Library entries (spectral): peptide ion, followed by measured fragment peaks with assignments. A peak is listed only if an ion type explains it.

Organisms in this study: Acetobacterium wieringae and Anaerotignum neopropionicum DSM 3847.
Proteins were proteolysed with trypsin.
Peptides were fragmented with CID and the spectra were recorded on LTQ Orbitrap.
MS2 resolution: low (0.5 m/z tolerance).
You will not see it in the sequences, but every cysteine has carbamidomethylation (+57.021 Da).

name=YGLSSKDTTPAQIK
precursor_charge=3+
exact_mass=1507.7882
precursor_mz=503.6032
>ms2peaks
221.03 | 4.9 [b2]
278.63 | 30.9 [y5²⁺]
459.17 | 15.6 [y4]
468.32 | 31.9 [b9-H2O²⁺]
477.29 | 35.9 [b9²⁺]
544.96 | 8.2 [y10²⁺]
556.39 | 100.0 [y5]
557.49 | 8.9 [y5+i]
588.37 | 35.3 [y11²⁺]
645.04 | 39.2 [y12²⁺]
673.52 | 24.4 [y13²⁺]
953.34 | 19.9 [b9]
954.26 | 2.3 [b9+i]
END
How sure: firm

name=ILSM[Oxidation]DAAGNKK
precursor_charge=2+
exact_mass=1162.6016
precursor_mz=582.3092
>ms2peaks
199.27 | 12.9 [a2]
446.48 | 16.8 [y4]
469.33 | 81.4 [y9²⁺]
525.86 | 35.7 [y10²⁺]
573.66 | 100.0 [precursor-H2O²⁺]
703.53 | 17.2 [y7]
757.36 | 14.5 [b8-H2O]
850.40 | 6.8 [y8]
937.52 | 64.1 [y9]
938.69 | 16.6 [y9+i]
1017.51 | 9.4 [b10]
END
How sure: firm